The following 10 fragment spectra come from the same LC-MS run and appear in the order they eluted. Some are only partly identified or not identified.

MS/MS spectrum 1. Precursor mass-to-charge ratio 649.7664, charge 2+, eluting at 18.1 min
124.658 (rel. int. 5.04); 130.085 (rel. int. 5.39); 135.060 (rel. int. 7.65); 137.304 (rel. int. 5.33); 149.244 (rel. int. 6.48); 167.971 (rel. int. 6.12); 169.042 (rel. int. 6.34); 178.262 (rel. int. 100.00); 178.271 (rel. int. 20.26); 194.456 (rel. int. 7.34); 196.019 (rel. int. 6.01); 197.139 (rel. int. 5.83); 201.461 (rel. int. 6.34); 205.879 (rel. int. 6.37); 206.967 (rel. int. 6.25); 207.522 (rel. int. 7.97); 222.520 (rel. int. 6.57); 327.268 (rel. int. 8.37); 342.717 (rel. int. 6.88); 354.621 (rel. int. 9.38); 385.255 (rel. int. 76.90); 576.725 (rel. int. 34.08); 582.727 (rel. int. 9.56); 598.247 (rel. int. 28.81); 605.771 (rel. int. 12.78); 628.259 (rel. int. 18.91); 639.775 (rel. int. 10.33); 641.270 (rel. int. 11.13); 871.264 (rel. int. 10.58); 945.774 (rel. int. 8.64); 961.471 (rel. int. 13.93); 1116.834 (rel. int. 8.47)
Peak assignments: -
Best match: unknown

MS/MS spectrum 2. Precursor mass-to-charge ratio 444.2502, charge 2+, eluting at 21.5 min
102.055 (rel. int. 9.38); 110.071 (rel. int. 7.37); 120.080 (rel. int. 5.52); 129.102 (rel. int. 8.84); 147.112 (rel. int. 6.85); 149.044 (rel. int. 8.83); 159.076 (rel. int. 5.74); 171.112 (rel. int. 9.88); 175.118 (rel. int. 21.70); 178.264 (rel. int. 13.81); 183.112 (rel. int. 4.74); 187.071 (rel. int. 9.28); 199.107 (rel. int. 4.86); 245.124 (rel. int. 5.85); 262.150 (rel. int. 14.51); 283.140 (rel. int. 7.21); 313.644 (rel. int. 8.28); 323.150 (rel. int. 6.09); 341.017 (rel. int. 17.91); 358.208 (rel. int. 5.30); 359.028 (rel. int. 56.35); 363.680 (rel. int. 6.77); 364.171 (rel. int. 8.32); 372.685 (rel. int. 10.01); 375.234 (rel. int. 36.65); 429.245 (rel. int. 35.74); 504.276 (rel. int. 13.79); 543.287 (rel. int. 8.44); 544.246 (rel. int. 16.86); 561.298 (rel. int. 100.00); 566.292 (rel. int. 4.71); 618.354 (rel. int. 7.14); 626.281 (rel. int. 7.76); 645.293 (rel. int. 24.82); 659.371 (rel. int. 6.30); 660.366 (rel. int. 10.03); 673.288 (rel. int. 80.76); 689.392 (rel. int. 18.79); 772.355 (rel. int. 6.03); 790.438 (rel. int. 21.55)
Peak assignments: y1 175.12; y2-NH3 245.12; y2 262.15; y3-NH3 358.21; y3 375.23; y5-H2O 543.29; y5 561.30
Best match: KPTADLSR
Reliability: very low, 35%
Other contenders: KAPSEISR (very low, 25%); PTATQLTR (very low, 15%)
More than one peptide fits the precursor and some of the fragments.

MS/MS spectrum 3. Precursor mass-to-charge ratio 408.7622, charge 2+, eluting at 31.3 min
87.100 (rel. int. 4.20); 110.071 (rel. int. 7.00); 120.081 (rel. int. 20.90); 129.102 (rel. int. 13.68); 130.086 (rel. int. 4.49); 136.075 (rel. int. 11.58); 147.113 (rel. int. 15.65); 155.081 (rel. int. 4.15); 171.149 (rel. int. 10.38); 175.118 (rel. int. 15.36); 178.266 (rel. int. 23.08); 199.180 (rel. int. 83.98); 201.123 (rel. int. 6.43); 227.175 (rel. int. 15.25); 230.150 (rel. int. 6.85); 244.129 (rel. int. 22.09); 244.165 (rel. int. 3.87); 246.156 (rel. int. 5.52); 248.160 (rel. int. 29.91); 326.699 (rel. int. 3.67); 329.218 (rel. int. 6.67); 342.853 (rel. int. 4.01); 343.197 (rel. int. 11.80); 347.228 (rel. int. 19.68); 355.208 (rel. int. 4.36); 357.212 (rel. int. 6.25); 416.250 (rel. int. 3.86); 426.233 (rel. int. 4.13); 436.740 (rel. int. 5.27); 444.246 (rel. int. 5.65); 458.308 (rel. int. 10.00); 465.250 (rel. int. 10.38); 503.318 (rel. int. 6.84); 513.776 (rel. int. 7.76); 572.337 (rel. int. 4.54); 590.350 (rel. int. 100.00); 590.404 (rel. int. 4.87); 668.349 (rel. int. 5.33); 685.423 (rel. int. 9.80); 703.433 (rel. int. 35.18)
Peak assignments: y1-H2O 129.10; y1-NH3 130.09; y1 147.11; a2 199.18; int. LS 201.12; b2 227.18; y2-H2O 230.15; int. SGV 244.13; y2 248.16; y3-H2O 329.22; int. SGVV 343.20; y3 347.23; int. LSGV 357.21; y5 503.32; y6-H2O 572.34; y6 590.35; y7-H2O 685.42; y7 703.43
Best match: ILSGVVTK
Reliability: high, 95%
Other contenders: none found
Monoisotopic mass: 815.5117 Da
Share of listed intensity explained: 69%
Bond coverage: 6 of 7
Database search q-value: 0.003

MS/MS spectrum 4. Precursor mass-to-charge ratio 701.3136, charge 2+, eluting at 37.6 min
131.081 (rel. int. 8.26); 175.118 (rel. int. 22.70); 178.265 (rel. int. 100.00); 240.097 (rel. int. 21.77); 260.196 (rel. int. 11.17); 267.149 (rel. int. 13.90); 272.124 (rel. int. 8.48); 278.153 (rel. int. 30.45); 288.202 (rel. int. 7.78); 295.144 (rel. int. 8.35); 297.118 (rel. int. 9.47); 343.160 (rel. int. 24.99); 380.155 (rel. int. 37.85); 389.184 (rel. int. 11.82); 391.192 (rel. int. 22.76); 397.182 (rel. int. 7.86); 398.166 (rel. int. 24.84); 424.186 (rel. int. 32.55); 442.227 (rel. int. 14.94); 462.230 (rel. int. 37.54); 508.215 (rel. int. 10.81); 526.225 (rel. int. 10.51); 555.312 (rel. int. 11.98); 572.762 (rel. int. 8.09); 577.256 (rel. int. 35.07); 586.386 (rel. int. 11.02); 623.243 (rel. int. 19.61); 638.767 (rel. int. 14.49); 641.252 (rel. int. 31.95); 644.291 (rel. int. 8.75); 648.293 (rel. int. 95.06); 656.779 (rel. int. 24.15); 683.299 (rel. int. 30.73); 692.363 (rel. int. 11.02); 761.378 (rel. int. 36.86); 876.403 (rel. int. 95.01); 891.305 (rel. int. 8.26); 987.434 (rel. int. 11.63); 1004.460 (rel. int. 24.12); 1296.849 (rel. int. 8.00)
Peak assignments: -
Best match: no reliable match

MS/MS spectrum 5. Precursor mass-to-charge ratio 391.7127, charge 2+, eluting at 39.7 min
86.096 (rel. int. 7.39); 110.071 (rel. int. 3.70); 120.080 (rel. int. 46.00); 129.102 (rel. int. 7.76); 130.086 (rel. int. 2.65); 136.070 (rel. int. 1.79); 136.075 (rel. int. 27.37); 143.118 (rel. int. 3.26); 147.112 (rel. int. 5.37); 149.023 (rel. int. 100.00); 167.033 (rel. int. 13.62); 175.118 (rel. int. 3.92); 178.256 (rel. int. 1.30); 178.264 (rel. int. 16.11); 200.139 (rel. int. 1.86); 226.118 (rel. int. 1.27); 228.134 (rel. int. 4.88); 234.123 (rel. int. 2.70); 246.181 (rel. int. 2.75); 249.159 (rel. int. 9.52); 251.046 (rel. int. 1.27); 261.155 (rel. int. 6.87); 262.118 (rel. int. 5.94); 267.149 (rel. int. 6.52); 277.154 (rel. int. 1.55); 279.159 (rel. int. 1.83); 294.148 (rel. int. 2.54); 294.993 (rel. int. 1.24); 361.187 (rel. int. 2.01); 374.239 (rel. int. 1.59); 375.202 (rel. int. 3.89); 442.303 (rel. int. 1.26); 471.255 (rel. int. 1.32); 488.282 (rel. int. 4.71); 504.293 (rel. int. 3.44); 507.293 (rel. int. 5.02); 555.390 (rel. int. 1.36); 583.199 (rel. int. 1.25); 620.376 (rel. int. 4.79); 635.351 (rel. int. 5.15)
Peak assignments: -
Best match: unknown

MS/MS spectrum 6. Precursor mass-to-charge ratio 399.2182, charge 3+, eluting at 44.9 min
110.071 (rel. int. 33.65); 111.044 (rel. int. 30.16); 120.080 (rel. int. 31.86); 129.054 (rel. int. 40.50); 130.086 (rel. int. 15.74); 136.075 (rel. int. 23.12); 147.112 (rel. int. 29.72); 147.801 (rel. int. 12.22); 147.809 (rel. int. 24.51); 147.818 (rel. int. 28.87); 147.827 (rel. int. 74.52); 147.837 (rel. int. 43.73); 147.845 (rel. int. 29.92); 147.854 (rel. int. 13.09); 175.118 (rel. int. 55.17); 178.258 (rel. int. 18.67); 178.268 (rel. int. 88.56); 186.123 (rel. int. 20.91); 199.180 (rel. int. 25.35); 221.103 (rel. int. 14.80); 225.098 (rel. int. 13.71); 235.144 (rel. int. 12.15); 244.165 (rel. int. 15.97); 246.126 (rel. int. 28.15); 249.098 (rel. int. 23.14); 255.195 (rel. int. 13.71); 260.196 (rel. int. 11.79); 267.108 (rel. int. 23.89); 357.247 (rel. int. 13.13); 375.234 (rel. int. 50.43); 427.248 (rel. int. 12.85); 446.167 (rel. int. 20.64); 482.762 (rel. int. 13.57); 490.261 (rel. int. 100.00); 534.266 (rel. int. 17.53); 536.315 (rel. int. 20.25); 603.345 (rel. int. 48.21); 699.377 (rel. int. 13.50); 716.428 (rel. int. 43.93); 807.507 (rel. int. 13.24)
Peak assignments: imm(H) 110.07; y1 175.12; a2 186.12; y3 375.23; y7 2+ 427.25; y8-H2O 2+ 482.76; y4 490.26; y5 603.35; y6 716.43
Best match: NVEHIIDSLR
Reliability: very high, 98%
Other contenders: none found
Monoisotopic mass: 1194.6357 Da
Share of listed intensity explained: 33%
Bond coverage: 6 of 9
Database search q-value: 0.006

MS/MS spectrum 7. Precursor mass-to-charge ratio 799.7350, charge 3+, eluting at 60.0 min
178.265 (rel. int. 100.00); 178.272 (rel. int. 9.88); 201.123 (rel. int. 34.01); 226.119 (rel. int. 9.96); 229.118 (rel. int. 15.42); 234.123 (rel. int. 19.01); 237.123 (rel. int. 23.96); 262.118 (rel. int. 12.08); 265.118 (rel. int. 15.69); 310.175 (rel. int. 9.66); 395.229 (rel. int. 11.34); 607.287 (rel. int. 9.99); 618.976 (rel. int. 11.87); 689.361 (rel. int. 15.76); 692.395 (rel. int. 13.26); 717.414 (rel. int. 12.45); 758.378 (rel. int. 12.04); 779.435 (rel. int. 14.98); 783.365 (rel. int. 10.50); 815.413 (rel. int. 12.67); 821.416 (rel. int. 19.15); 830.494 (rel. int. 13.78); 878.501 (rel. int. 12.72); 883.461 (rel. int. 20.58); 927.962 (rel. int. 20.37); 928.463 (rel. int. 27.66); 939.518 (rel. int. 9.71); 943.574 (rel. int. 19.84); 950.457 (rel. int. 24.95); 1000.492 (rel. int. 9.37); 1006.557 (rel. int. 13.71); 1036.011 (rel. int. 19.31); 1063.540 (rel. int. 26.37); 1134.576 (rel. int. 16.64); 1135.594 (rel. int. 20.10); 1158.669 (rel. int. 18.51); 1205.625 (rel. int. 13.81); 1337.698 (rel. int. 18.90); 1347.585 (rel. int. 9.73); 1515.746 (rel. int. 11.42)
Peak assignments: a2 201.12; b2 229.12; b3-H2O 310.18; y13 2+ 758.38; y16 2+ 927.96; y16 2+ 13C 928.46; y8 939.52; y21 2+ 1134.58; y13 1515.75
Best match: EVVAGSPELGQDFEHVSVLQEK
Reliability: low, 60%
Other contenders: none found
Probable co-eluting peptide: SAGPQSQLLASVIAEK (2+, m/z 799.94): y7 717.41; y8 830.49; y9 943.57; y11 1158.67

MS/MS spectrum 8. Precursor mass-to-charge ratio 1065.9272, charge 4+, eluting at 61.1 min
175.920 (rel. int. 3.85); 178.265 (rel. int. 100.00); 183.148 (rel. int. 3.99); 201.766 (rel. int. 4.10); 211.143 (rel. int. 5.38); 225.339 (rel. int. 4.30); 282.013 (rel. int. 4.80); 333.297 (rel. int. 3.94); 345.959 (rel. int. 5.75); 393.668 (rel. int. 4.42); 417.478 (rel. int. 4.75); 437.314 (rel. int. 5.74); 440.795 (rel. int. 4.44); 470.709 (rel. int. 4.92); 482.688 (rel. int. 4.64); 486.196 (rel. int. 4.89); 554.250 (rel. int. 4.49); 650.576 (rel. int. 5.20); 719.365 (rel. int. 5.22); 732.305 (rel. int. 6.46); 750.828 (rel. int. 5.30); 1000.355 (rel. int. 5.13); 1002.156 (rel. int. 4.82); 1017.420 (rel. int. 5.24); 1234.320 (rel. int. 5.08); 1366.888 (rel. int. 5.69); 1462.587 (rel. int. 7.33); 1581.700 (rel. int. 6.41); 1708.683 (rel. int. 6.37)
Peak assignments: -
Best match: no reliable match

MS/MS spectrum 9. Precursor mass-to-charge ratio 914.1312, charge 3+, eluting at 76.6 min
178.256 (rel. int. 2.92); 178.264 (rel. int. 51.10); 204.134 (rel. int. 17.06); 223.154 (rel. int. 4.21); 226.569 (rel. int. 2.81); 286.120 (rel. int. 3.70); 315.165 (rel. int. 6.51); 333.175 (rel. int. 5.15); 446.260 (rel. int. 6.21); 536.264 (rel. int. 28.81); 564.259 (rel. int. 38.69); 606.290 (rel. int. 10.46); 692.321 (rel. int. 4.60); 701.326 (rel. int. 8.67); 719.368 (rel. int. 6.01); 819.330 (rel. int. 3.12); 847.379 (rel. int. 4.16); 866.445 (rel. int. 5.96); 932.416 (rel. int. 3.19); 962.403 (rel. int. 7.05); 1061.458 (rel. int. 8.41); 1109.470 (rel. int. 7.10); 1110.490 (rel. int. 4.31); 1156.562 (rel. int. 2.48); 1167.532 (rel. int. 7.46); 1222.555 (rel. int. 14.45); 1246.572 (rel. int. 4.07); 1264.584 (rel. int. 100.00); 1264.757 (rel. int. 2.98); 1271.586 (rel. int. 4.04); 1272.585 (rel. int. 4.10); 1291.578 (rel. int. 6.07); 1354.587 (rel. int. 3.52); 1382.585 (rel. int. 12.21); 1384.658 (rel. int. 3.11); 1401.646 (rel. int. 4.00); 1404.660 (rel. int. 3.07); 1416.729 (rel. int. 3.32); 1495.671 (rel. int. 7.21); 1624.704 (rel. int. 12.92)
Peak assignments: -
Best match: unassigned

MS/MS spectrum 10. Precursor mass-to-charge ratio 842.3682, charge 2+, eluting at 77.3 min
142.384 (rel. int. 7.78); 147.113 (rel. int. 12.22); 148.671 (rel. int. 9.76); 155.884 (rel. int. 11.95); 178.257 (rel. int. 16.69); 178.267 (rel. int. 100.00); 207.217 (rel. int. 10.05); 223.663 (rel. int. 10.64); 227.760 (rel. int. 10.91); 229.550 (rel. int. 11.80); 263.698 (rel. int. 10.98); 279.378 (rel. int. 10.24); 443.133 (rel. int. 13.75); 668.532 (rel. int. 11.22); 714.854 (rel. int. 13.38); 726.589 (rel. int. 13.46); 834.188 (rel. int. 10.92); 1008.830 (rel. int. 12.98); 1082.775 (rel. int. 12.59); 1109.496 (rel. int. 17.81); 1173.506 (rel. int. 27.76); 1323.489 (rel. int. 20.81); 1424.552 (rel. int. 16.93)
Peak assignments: -
Best match: no reliable match

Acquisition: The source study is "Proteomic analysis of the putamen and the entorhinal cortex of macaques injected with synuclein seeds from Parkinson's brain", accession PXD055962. Sample details: organism: Papio (baboon). The proteins underwent trypsin digestion. Acquisition details: instrument Orbitrap Fusion Lumos, fragmentation HCD.